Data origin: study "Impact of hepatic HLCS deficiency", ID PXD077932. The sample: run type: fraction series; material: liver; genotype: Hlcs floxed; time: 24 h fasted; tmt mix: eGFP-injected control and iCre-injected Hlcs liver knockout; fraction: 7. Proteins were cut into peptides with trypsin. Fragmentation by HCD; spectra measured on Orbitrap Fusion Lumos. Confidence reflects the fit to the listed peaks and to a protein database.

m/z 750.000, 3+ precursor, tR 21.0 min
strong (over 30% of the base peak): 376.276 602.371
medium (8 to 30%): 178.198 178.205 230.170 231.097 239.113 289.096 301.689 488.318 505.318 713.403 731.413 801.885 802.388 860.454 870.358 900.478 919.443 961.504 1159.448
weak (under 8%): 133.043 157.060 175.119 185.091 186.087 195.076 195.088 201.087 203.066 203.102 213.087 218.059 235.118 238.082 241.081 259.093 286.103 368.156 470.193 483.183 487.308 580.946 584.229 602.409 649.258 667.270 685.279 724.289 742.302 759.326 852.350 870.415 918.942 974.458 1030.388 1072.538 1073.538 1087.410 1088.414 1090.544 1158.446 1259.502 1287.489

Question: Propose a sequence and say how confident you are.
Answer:
1) THEDTTGQC(+57.02)GAETEEPEK(+229.16) (99%)

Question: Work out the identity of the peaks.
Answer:
133.043,imm C(cam)
185.091,internal TT-H2O
186.087,internal GQ
201.087,internal AE
203.102,internal TT
213.087,internal ET-H2O
218.059,internal C(+57.02)G
230.170,whole tag
231.097,internal ET
239.113,b2
241.081,internal EE-H2O
259.093,internal EE
289.096,internal QC(+57.02)
301.689,y3^2
368.156,b3
376.276,y1
483.183,b4
487.308,y2-H2O
505.318,y2
584.229,b5
602.371,y3
667.270,b6-H2O
685.279,b6
713.403,y4-H2O
724.289,b7-H2O
731.413,y4
742.302,b7
852.350,b8-H2O
860.454,y5
870.358,b8
961.504,y6
1030.388,b9
1072.538,y7-H2O
1073.538,y7-H2O+i
1087.410,b10
1090.544,y7
1158.446,b11
1259.502,a12
1287.489,b12

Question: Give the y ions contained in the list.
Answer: y1, y2, y3, y4, y5, y6 and y7.